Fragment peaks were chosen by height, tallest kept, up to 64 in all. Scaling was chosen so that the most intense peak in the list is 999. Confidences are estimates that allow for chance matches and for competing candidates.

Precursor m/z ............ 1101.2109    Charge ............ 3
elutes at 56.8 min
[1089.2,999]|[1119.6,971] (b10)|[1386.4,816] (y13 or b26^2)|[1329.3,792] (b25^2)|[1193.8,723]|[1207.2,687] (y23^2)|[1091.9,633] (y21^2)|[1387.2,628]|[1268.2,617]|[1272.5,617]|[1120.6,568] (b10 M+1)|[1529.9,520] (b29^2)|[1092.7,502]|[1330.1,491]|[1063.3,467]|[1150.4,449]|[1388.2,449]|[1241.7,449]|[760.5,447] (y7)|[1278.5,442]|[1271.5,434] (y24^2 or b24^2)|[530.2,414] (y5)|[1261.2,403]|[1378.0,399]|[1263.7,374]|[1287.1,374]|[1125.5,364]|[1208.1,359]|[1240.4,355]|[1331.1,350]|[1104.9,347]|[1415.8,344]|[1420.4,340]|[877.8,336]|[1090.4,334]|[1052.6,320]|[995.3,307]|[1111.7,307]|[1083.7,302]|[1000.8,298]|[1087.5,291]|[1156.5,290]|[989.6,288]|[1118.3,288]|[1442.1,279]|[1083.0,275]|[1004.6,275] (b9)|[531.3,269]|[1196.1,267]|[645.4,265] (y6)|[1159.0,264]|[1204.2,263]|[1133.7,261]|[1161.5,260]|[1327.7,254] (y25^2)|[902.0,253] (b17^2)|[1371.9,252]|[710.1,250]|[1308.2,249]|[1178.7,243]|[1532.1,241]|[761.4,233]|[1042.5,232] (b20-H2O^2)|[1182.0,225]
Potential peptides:
- N[+0.9840]GFIQSLKDDPSQSANVLGEAQKLN[+0.9840]DSQAPK - outside chance
- N[+0.9840]GFIQSLKDDPSQSAN[+0.9840]VLGEAQKLNDSQAPK - outside chance
- N[+0.9840]GFIQSLKDDPSQSANVLGEAQ[+0.9840]KLNDSQAPK - outside chance
- N[+0.9840]GFIQSLKDDPSQ[+0.9840]SANVLGEAQKLNDSQAPK - outside chance
Same sequence; the site is what is uncertain.
Neutral mass: 3300.611 Da

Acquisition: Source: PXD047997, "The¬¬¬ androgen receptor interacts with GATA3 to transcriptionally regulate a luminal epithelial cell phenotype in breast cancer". Species: Homo sapiens. Sample details: material: breast cancer cell line chromatin; extract: chromatin immunoprecipitation (RIME). The digesting enzyme was trypsin. Spectra were recorded on LTQ Orbitrap Velos using CID fragmentation. Fragment m/z values are accurate only to about 0.5.